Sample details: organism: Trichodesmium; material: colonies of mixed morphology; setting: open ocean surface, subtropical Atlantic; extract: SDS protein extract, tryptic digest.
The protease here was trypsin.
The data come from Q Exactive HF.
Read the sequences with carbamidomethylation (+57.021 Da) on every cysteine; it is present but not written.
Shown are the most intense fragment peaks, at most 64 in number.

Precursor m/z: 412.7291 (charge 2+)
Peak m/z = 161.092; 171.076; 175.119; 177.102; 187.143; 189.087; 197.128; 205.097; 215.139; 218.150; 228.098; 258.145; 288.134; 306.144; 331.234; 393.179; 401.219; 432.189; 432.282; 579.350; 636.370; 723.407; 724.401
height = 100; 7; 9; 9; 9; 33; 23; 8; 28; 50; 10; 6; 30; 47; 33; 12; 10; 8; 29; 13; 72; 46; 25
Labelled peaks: 218.15 is y2 | 331.23 is y3 | 432.28 is y4 | 579.35 is y5 | 636.37 is y6 | 723.41 is y7 | 189.09 is b2 | 393.18 is b4 | 171.08 is b2-H2O | 228.10 is b3-H2O | 161.09 is a2 | 177.10 is int GF-CO | 187.14 is int TL-CO | 197.13 is int TL-H2O | 205.10 is int GF | 215.14 is int TL | 288.13 is int GFT-H2O | 306.14 is int GFT
Top candidate: TSGFTLAK
Probability correct: 0.99
Monoisotopic mass: 823.4440 Da; Mass error: -0.4 ppm; Matched intensity: 91%; Cleavages seen: 6 of 7; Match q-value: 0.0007; Residues whose order the peaks leave open: A7-K8